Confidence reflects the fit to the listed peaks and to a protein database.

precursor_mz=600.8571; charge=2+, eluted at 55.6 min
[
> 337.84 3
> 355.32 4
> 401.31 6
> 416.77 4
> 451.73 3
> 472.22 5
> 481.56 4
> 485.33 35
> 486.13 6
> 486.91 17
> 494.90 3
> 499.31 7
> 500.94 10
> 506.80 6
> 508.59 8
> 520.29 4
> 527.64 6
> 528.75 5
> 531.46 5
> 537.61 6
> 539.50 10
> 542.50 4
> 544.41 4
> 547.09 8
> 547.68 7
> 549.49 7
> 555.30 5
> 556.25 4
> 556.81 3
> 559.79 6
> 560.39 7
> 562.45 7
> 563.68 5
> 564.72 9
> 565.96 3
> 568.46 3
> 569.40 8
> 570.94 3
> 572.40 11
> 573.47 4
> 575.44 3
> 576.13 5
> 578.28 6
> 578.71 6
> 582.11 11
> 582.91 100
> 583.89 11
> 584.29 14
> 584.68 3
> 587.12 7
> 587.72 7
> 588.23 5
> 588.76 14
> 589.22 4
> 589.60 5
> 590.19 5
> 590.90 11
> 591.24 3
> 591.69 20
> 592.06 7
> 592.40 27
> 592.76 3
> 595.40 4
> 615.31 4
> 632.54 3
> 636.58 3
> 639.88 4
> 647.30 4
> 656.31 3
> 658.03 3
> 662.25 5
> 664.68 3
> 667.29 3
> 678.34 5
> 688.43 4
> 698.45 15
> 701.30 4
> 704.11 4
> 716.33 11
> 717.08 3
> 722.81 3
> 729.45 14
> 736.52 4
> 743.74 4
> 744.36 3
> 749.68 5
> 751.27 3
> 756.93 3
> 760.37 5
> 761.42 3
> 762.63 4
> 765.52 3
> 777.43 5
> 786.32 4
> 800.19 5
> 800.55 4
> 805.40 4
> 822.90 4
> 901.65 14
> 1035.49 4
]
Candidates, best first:
#1 SLVTAMIPLQK - 98%
Modifications: none
Formula: C54H97N13O15S
Calculated mass: 1199.6948 Da
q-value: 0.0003
Protein: Serine/threonine-protein kinase BSK7 (BSK7, F4I3M3)
Position in protein: 305-315
Neutral mass: 1199.700 Da
Order taken from the database: S1-L2, M6-I7, P8-K11
Peak labels:
b4	401.31
b5	472.22
y4	485.33
y9(2+)	500.94
p-H2O(2+)	591.69
b7-H2O	698.45
b7	716.33
y6	729.45
y7	800.55
y8	901.65

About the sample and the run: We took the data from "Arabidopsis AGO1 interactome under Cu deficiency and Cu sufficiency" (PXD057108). In terms of species, the sample is from Arabidopsis thaliana. Sample details: strain: Col-0; material: seedlings; time: 12 days growth; extract: Strep-Tactin affinity purification of TST-AGO1 complexes. Peptides were generated by digestion with trypsin. The measurements used Orbitrap Fusion as the mass spectrometer and CID for fragmentation. The fragment scans are low resolution (about ±0.5 m/z).